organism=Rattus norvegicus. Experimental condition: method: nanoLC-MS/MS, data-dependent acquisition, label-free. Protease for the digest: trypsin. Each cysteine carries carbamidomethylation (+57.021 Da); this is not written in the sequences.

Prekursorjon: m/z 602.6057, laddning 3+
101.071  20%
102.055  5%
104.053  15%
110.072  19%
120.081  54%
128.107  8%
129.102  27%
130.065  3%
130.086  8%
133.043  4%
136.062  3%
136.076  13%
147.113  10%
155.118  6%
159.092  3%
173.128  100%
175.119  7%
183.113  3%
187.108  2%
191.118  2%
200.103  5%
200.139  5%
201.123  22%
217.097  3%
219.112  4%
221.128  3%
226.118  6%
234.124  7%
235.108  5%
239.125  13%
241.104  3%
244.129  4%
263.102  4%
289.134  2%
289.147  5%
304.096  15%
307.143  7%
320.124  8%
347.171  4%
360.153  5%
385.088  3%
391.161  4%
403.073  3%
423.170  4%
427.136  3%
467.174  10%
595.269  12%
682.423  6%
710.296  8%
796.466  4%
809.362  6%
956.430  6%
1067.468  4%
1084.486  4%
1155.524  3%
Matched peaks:
147.113 → y1 +K
307.143 → y2 +C
467.174 → y3 +C
595.269 → y4 +K
710.296 → y5 +D
809.362 → y6 +V
956.430 → y7 +F
1084.486 → y8 +Q
1155.524 → y9 +A
201.123 → b2 +TV
129.102 → y1-H2O
130.086 → y1-NH3
289.134 → y2-H2O
1067.468 → y8-NH3
183.113 → b2-H2O
173.128 → a2
191.118 → internal FA-CO
200.103 → internal AQ
219.112 → internal FA
235.108 → internal DF-CO
244.129 → internal DK
263.102 → internal DF
304.096 → internal MGD
320.124 → internal GDF
347.171 → internal FAQ
391.161 → internal GDFA
101.071 → immonium Q
104.053 → immonium M
120.081 → immonium F
133.043 → immonium C(cam)
Proposed sequence: TVMGDFAQFVDKCCK (confidence 0.99)
PTMs: only the fixed ones
Molecular formula: C77H120N20O24S3
Mass error: +0.3 ppm
Intensity explained: 73%
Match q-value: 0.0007
Precursor neutral mass: 1804.795 Da